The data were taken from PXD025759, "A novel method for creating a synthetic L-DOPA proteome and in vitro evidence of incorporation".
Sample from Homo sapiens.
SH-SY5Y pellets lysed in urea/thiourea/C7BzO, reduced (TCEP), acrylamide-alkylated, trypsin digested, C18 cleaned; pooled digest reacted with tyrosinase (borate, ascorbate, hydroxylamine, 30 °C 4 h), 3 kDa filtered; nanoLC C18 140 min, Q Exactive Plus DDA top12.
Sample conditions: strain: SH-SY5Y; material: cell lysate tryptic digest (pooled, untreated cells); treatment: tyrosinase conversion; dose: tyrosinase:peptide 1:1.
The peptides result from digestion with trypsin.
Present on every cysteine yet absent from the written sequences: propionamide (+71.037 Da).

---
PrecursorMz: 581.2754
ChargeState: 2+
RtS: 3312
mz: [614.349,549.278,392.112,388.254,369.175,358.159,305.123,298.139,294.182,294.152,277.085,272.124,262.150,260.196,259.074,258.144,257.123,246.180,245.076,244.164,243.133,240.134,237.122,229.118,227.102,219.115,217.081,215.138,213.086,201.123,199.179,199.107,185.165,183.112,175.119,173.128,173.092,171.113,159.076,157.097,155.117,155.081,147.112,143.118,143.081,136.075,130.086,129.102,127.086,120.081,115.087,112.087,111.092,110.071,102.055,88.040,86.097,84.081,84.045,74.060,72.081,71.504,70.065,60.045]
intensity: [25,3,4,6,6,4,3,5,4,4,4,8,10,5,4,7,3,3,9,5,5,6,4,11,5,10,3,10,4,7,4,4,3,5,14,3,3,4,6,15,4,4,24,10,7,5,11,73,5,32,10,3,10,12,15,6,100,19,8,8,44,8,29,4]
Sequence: (carb)-IDEM(ox)PEAAVK
Posterior probability: 0.90
Not ruled out: none in contention
Mods: carbamylation on the N-terminus and oxidation on M4
Elemental formula: C48H80N12O19S
Calculated mass: 1160.5383 Da
Precursor error: -1.8 ppm
Intensity explained: 67%
Source protein: Hepatoma-derived growth factor (HDGF, P51858)
Species: Homo sapiens
Precursor neutral mass: 1160.536 Da
Order not shown by the fragments: E3-M4, P5-E6
Labelled peaks:
147.112: y1
246.180: y2
388.254: y4
614.349: y6
157.097: b1
272.124: b2
130.086: y1-NH3
129.102: a1
549.278: prec-CH4SO(2+)
115.087: int AA-CO
143.081: int AA
143.118: int AV-CO
171.113: int AV
199.107: int PE-CO
217.081: int DE-CO
227.102: int PE
245.076: int DE
259.074: int EM(ox)-H2O
277.085: int EM(ox)
298.139: int PEA
369.175: int PEAA
392.112: int DEM(ox)
70.065: imm P
72.081: imm V
84.045: imm E-H2O
84.081: imm K-NH3
86.097: imm L/I
88.040: imm D
102.055: imm E